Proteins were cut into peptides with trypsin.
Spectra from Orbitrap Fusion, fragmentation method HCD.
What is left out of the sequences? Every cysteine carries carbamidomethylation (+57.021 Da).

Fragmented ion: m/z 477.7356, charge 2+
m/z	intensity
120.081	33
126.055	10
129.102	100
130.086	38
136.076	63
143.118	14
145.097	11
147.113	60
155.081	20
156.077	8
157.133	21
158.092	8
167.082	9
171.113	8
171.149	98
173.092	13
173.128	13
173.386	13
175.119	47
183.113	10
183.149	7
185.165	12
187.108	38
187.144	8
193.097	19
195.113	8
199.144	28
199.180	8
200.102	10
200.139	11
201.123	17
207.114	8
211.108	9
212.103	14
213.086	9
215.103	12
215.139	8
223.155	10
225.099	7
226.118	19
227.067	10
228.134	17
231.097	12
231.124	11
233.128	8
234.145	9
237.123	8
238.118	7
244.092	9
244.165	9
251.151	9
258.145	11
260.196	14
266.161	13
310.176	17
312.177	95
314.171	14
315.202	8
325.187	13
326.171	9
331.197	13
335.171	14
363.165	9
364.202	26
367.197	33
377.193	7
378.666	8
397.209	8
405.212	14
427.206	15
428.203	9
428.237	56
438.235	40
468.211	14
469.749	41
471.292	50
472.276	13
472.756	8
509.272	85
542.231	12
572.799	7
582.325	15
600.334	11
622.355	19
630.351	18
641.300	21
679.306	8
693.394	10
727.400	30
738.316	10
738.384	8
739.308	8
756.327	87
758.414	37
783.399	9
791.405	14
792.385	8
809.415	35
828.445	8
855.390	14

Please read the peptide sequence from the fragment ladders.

From precursor m/z 477.7356 and charge 2+, the neutral mass comes to 953.457 Da.

The y series is read from the C-terminus and starts from water plus a proton (19.018):
y1 175.119: +156.101 = R
y2 312.177: +137.058 = H
y3 427.206: +115.029 = D
y4 542.231: +115.025 = D
y5 641.300: +99.069 = V
y6 756.327: +115.027 = D
y7 855.390: +99.063 = V
Last y ion to whole peptide (MH+): 99.07 = V

From the N-terminus, the b series, with one proton (1.007) as its origin:
b2 199.144: +198.137 = tentatively V + V
b3 314.171: +115.027 = D

The spectrum matches VVDVDDHR, whose calculated mass is 953.457 Da.

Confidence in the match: confident
Peaks accounted for:
  175.119 y1
  312.177 y2
  427.206 y3
  542.231 y4
  641.300 y5
  756.327 y6
  378.666 y6++
  855.390 y7
  428.203 y7++
  199.144 b2
  314.171 b3
  158.092 y1-NH3
  738.316 y6-H2O
  739.308 y6-NH3
  171.149 a2